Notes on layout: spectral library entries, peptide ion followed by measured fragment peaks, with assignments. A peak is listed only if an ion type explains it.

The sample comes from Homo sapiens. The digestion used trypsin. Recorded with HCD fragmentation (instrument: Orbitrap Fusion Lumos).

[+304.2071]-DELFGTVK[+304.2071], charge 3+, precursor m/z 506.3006
120.081 715 F immonium
159.076 27 int GT
173.128 102 int TV-CO
183.112 21 int TV-H2O
201.123 25 int TV
205.097 21 int FG
275.698 34 y2²⁺
288.134 57 int FGT-H2O
305.214 57 tag ion
306.144 18 int FGT
345.727 66 y4-H2O²⁺
420.241 145 b1
451.320 999 y1
521.289 81 a2
549.284 634 b2
550.389 297 y2
634.373 140 a3
644.358 48 b3-H2O
651.436 58 y3
662.368 837 b3
690.447 141 y4-H2O
708.458 133 y4
781.442 49 a4
809.437 172 b4
837.515 36 y5-H2O
866.458 119 b5
949.495 119 b6-H2O
967.507 41 b6
Probability: 0.99